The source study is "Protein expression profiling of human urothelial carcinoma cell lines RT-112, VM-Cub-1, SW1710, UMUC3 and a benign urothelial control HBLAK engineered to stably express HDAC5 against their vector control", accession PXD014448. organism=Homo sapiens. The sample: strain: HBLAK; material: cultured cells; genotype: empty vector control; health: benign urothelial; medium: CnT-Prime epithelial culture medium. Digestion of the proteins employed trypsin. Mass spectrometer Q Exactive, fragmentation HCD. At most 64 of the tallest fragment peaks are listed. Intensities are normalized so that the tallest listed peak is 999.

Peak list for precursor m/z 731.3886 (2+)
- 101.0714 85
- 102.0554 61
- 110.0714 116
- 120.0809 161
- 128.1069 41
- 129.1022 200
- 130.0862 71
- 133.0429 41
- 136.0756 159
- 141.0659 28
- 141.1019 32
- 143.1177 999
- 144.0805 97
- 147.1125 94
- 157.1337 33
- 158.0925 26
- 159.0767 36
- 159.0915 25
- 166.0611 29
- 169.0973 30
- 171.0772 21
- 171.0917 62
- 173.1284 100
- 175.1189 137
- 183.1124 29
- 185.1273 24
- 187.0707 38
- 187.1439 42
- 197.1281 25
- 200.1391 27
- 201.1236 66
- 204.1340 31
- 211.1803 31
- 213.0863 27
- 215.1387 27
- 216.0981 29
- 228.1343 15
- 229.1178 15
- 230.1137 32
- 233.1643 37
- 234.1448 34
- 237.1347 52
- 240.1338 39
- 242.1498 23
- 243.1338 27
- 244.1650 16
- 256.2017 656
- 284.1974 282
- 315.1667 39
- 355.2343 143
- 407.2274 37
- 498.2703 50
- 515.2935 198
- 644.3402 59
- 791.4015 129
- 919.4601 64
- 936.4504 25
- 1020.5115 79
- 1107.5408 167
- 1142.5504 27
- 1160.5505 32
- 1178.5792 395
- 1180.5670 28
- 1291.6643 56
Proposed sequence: (+57.02)-ILASTQFEPTAAR
Certainty: more likely than not
Neutral mass: 1460.763 Da
Peak assignments: 175.12 [y1 +R], 515.29 [y5], 644.34 [y6 +E], 791.40 [y7 +F], 919.46 [y8 +Q], 1020.51 [y9 +T], 1107.54 [y10 +S], 1178.58 [y11 +A], 1291.66 [y12 +L], 284.20 [b2 +(+57.02)-IL], 355.23 [b3 +A], 158.09 [y1-NH3], 498.27 [y5-NH3], 143.12 [a1], 256.20 [a2], 141.07 [int(AS-H2O)], 157.13 [int(LA-CO)], 159.08 [int(AS)], 185.13 [int(LA)], 230.11 [int(TQ)], 101.07 [Q immonium], 102.06 [E immonium], 120.08 [F immonium]